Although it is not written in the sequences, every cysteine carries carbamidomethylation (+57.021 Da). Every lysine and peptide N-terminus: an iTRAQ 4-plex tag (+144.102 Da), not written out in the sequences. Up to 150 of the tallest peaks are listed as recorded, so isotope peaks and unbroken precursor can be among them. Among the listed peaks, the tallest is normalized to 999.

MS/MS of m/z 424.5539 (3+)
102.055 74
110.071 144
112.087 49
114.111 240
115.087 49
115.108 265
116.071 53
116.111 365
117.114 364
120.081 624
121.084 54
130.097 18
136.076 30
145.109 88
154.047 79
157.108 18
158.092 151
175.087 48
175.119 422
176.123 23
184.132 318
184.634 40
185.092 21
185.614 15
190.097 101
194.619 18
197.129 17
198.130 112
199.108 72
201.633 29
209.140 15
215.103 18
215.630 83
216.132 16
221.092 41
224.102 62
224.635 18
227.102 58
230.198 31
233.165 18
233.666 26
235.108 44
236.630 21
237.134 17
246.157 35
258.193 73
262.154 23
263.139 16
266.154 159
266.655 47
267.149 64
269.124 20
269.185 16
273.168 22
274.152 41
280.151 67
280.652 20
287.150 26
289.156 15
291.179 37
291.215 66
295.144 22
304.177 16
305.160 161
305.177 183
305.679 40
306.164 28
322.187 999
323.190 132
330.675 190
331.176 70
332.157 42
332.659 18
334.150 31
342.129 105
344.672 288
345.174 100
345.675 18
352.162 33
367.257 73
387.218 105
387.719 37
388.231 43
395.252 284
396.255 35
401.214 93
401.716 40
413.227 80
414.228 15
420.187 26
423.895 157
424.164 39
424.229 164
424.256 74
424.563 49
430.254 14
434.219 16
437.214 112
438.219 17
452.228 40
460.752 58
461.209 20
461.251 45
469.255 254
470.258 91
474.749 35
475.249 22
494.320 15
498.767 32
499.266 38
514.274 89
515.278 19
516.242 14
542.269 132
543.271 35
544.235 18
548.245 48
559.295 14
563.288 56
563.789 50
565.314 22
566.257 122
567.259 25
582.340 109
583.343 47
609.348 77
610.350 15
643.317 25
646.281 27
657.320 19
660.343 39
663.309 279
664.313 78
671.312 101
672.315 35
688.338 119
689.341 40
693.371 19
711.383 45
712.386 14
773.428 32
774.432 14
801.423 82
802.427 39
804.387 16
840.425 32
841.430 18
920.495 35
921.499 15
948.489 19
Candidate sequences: {"LHVDPEN[Deamidated]FR": "almost certain"}
PTMs: deamidation on N7
Calculated mass: 1270.6428 Da
Precursor error: -2.3 ppm
Explained intensity: 53%
Bonds covered: 8 of 8
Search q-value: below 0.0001
Measured neutral mass: 1270.640 Da
Stretches of unproven order: none
Assigned peaks: 322.187 = y2; 120.081 = imm F; 175.119 = y1; 116.111 = reporter; 117.114 = reporter; 395.252 = b2; 663.309 = y5; 115.108 = reporter; 114.111 = reporter; 305.177 = b4^2; 305.160 = y2-NH3; 158.092 = y1-NH3; 110.071 = imm H; 323.190 = y2 13C; 566.257 = y4; 437.214 = y3; 198.130 = b2^2; 342.129 = internal-DPE; 145.109 = intact tag; 664.313 = y5 13C; 609.348 = b4; 102.055 = imm E; 367.257 = a2; 258.193 = b1; 199.108 = internal-PE-CO; 227.102 = internal-PE; 121.084 = imm F 13C; 112.087 = imm R-NH3; 548.245 = y4-H2O; 332.157 = y5^2; 305.679 = b4^2 13C; 396.255 = b2 13C; 352.162 = internal-HVD; 230.198 = a1; 306.164 = y2-NH3 13C; 646.281 = y5-NH3; 420.187 = y3-NH3; 567.259 = y4 13C; 176.123 = y1 13C; 157.108 = y1-H2O; 332.659 = y5^2 13C; 215.103 = internal-VD; 438.219 = y3 13C; 237.134 = internal-HV; 304.177 = y2-H2O; 610.350 = b4 13C; 494.320 = b3; 209.140 = internal-HV-CO

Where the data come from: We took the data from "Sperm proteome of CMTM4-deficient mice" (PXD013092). Taxon: Mus musculus. The sample: material: sperm; itraq mix: Cmtm4 knockout and wild type. Proteins were digested with trypsin. Recorded on Q Exactive.